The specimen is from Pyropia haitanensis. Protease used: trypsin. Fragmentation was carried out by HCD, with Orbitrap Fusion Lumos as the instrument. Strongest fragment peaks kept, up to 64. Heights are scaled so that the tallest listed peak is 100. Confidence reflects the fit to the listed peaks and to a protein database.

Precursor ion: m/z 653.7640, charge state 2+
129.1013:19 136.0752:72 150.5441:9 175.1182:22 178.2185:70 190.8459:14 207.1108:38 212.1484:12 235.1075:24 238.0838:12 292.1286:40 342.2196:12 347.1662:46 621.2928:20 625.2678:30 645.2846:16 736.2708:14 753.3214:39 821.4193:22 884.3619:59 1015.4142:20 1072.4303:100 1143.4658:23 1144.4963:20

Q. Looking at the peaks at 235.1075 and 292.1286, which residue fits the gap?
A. Gap of 57.0211 observed, consistent with residue mass 57.0215 for glycine (G).

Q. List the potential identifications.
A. YAGMMQYDGDR
Conf.: 0.99

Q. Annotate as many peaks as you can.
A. imm Y (136.08) | y1 (175.12) | a2 (207.11) | b2 (235.11) | b3 (292.13) | y3 (347.17) | y5 (625.27) | y6 (753.32) | y7 (884.36) | y8 (1015.41) | y9 (1072.43) | y10 (1143.47)

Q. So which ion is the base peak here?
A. m/z 1072.4303 corresponds to y9, i.e. the last 9 residues (GMMQYDGDR), charge 1+.

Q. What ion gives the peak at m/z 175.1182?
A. The m/z 175.1182 peak is y1, meaning the last residue (R), charge 1+.

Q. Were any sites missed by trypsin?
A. None were missed.

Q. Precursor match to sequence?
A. Expected m/z 653.7632; deviation +1.3 ppm.